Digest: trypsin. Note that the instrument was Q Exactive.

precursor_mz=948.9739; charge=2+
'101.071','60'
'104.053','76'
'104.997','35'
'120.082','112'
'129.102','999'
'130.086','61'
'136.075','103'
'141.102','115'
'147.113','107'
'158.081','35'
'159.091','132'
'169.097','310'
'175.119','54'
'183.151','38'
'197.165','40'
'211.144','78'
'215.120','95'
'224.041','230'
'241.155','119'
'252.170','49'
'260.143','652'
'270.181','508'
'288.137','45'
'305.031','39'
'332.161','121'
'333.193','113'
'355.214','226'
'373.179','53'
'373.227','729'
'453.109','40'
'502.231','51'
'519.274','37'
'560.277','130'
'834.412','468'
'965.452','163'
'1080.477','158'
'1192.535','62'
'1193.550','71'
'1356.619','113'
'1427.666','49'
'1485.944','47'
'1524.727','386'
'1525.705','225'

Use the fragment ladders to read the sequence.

The precursor at m/z 948.9739, charge 2+, has a neutral mass of 1895.933 Da.

Reading from the C-terminal end, the y series starts at water plus a proton (19.018):
y1 147.113: +128.095 = K
y2 333.193: +186.080 = W
y ion 834.412: +501.219 = an unresolved gap
y ion 965.452: +131.040 = M
y ion 1080.477: +115.025 = D
y ion 1193.550: +113.073 = L/I
y ion 1356.619: +163.069 = Y
y ion 1427.666: +71.047 = A
y ion 1524.727: +97.061 = P
MH+ - last y ion: 372.21 = an unresolved gap

Start at 1.007 (a proton) and follow the b series from the N-terminus:
b2 260.143: +259.136 = possibly K + M
b3 373.227: +113.084 = L/I

The steps fix (259.136 Da)LPAYLDM(501.219 Da)WK, where a mass stands for residues that they leave open. Leu and Ile weigh the same, so both are written L.

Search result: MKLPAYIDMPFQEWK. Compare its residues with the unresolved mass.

Gap 259.136 -> MK (259.135)
Gap 501.219 -> PFQE (501.222)
The peptide's calculated mass is 1895.931 Da.

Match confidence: 0.99
Fragment matches: 101.071: immonium Q, 104.053: immonium M, 120.082: immonium F, 129.102: y1-H2O, 130.086: y1-NH3, 136.075: immonium Y, 141.102: internal PA-CO, 147.113: y1, 159.091: immonium W, 169.097: internal PA, 183.151: internal LP-CO, 211.144: internal LP, 260.143: b2, 332.161: internal PAY, 333.193: y2, 355.214: b3-H2O, 373.227: b3, 502.231: internal PFQE, 834.412: y6, 965.452: y7, 1080.477: y8, 1193.550: y9, 1356.619: y10, 1427.666: y11, 1524.727: y12